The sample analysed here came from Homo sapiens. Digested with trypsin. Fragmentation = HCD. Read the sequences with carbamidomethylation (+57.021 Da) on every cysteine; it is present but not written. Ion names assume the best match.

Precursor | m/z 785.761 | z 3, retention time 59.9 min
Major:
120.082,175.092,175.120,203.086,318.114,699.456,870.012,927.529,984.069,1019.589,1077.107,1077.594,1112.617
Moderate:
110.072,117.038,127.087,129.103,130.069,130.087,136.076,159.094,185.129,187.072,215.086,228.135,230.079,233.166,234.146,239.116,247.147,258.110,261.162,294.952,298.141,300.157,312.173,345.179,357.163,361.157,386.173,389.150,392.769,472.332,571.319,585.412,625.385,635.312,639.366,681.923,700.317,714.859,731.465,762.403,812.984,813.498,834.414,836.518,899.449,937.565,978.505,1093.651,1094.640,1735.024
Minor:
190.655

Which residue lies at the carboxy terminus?
R, that is, arginine.

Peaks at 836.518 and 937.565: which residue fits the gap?
Gap of 101.047 observed, consistent with residue mass 101.048 for threonine (T).

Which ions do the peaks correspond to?
1077.107 is y19 2+; 870.012 is y15 2+; 927.529 is y16 2+; 984.069 is y17 2+; 318.114 is b3; 1019.589 is y18 2+; 175.092 is a2; 175.120 is y1; 1112.617 is y20 2+; 699.456 is y6; 203.086 is b2; 937.565 is y8; 258.110 is ADA internal; 389.150 is b4; 1093.651 is y10; 731.465 is y13 2+; 681.923 is y12 2+; 187.072 is AD internal; 836.518 is y7; 300.157 is DAL internal; 585.412 is y5; 812.984 is y14 2+; 625.385 is y11 2+; 136.076 is imm. Y; 185.129 is AL internal; 472.332 is y4; 239.116 is TH internal; 361.157 is a4; 110.072 is imm. H; 228.135 is NI internal; 230.079 is DN internal

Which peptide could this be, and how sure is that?
- MADALDNYVIRGVTHNIALLR (0.99)

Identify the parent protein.
Propionyl-CoA carboxylase alpha chain, mitochondrial (PCCA, P05165), residues 466 to 486.

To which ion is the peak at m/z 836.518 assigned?
The ion y7 accounts for m/z 836.518: the last 7 residues (HNIALLR), charge 1+.

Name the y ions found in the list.
y1, y4, y5, y6, y7, y8, y10, y11, y12, y13, y14, y15, y16, y17, y18, y19 and y20.

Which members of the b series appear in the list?
b2, b3 and b4.